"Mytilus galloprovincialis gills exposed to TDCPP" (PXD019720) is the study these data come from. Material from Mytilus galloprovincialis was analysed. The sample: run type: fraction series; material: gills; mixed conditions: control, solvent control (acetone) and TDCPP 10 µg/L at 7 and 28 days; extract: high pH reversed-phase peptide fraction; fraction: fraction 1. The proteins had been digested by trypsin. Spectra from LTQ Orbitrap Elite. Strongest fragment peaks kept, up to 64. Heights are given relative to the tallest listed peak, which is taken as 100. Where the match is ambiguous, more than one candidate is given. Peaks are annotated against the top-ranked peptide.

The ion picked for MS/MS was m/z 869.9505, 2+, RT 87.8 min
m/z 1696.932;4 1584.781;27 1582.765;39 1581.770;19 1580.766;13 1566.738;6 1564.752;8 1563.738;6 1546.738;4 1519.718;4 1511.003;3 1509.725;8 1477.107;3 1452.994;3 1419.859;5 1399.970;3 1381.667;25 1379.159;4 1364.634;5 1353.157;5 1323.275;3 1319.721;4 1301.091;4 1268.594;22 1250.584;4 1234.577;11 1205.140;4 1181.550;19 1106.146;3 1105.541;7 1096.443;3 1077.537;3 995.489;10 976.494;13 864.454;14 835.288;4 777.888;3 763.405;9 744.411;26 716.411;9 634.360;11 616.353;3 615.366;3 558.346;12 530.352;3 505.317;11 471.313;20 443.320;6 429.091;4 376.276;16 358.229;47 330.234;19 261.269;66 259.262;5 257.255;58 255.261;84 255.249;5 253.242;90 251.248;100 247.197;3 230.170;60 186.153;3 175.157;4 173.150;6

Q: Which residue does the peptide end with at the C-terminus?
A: K, lysine.

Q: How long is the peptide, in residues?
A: It contains 11 residues.

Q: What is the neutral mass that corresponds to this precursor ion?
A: It is 1737.886 Da, since (m/z − 1.00728) × 2 gives that value.

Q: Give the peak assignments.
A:
y1 +K[TMT6plex] 376.276
y2 +E 505.317
y3 +E 634.360
y4 +E 763.405
y5 +T 864.454
y6 +M 995.489
y8 +GE 1181.550
y9 +S 1268.594
y10 +I 1381.667
b1 +[TMT6plex]-Q 358.229
b2 +I 471.313
b3 +S 558.346
b4 +G 615.366
b5 +E 744.411
b7 +MT 976.494
b8 +E 1105.541
b9 +E 1234.577
y3-H2O 616.353
y9-H2O 1250.584
y10-NH3 1364.634
a1 330.234
a2 443.320
a3 530.352
a5 716.411
intact tag 230.170

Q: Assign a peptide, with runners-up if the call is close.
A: [TMT6plex]-QISGEMTEEEK[TMT6plex] (99%)

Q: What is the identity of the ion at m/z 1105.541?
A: The peak at m/z 1105.541 is assigned to b8, which represents the first 8 residues (QISGEMTE), charge 1+.

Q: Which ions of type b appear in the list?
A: b1, b2, b3, b4, b5, b7, b8 and b9.